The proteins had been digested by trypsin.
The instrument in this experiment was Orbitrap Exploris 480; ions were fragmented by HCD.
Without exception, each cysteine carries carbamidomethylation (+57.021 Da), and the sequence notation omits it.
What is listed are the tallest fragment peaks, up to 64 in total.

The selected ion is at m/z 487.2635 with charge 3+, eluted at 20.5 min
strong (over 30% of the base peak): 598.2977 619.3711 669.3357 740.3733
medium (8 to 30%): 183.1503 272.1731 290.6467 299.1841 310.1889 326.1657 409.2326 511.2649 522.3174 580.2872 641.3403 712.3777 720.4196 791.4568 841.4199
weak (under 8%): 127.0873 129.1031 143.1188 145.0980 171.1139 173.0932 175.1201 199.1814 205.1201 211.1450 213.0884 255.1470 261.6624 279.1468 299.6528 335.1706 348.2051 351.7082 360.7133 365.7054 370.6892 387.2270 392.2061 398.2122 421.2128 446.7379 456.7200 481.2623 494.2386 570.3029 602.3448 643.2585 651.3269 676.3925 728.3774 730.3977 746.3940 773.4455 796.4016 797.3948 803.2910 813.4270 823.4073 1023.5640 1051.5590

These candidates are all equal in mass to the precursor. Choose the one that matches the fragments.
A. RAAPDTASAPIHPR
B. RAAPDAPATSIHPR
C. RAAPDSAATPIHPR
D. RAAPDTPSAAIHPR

Option C, RAAPDSAATPIHPR. Matches among the b and y ions: 13 for A, 9 for B, 22 for C and 10 for D.

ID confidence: 0.99
Peaks accounted for: y5 (619.3711) | b7 (669.3357) | b8 (740.3733) | b6 (598.2977) | y5++ (310.1889) | b5 (511.2649) | y3 (409.2326) | b6-H2O (580.2872) | y2 (272.1731) | a8 (712.3777) | y6 (720.4196) | a7 (641.3403) | y7 (791.4568) | y4 (522.3174) | b7-H2O++ (326.1657) | internal PI-CO (183.1503) | b3 (299.1841) | b9 (841.4199) | b6-H2O++ (290.6467) | a9 (813.4270) | p-H2O+++ (481.2623) | y3++ (205.1201) | internal PIH (348.2051) | y1 (175.1201) | b9-H2O (823.4073) | b7++ (335.1706) | y6++ (360.7133) | y7-H2O (773.4455) | y5-NH3 (602.3448) | internal AT (173.0932) | internal PI (211.1450) | y2-NH3 (255.1470) | b9++ (421.2128) | y7-H2O++ (387.2270) | y3-NH3 (392.2061) | internal AT-CO (145.0980) | b6++ (299.6528) | b7-H2O (651.3269) | a6 (570.3029) | a11 (1023.5640) | y6-H2O++ (351.7082) | b8++ (370.6892) | b5-NH3 (494.2386) | y4++ (261.6624) | p++ (730.3977) | b11 (1051.5590) | internal PD (213.0884)